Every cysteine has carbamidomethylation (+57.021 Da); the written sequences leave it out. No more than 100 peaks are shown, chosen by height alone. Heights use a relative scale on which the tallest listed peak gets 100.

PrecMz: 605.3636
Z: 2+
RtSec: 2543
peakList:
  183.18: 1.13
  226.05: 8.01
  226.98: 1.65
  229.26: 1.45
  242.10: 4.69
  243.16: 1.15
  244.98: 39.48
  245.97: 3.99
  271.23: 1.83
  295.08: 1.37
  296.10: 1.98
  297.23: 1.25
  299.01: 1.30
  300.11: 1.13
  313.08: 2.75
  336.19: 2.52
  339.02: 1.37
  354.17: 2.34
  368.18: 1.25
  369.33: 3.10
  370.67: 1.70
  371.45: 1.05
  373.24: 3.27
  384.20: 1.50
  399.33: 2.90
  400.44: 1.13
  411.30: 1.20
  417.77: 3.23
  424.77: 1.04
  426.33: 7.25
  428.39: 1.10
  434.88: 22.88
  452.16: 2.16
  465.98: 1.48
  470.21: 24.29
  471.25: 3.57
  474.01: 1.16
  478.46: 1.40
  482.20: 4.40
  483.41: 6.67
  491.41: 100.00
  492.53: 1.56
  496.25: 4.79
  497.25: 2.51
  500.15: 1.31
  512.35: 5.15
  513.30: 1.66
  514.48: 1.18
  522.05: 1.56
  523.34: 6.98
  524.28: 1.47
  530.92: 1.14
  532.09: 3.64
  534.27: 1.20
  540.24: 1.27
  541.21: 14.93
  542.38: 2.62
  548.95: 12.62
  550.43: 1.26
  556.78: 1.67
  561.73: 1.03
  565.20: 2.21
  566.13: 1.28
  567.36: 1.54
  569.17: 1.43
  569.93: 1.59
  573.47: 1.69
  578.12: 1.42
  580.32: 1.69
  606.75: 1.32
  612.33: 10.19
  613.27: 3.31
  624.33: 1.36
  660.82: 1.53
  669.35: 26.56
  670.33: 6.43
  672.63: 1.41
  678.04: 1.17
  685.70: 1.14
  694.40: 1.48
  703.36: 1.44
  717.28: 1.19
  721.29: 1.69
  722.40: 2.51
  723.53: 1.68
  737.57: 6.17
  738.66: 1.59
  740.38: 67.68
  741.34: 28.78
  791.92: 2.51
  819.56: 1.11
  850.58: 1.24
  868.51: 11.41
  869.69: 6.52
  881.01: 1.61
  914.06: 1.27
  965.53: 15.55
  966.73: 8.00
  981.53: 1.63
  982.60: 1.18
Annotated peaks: 244.98 -> y2 | 373.24 -> y3 | 669.35 -> y6 | 740.38 -> y7 | 868.51 -> y8 | 434.88 -> y8^2 | 491.41 -> y9^2 | 548.95 -> y10^2 | 541.21 -> b5 | 612.33 -> b6 | 965.53 -> b9 | 523.34 -> b5-H2O | 470.21 -> y4 or b4 | 542.38 -> b5 isotope | 613.27 -> b6 isotope | 670.33 -> y6 isotope | 741.34 -> y7 isotope | 869.69 -> y8 isotope | 966.73 -> b9 isotope
First choice: LDIKAAKPKPE
Probability correct: 0.99
Other contenders: none
PTMs: none; Molecular formula: C55H96N14O16; Precursor mass error: -0.2 ppm; Intensity explained: 71%; Bonds covered: 8 of 10; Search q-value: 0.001; From protein: Enolase 1-1 (eno101, P40370); Taxon: Schizosaccharomyces pombe

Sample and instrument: The specimen is from Schizosaccharomyces pombe OY26. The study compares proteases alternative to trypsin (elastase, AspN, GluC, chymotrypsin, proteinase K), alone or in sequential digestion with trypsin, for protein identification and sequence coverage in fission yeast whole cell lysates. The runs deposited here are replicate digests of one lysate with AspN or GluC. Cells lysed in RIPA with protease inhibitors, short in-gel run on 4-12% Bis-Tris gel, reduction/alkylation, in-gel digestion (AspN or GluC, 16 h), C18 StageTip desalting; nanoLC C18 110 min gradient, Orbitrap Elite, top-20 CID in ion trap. Experimental condition: strain: oy26; material: whole cell lysate; extract: in-gel digest with GluC. Digestion enzyme: Glu-C. Peptides were fragmented with CID and the spectra were recorded on LTQ Orbitrap Elite. Fragment tolerance: 0.5 m/z.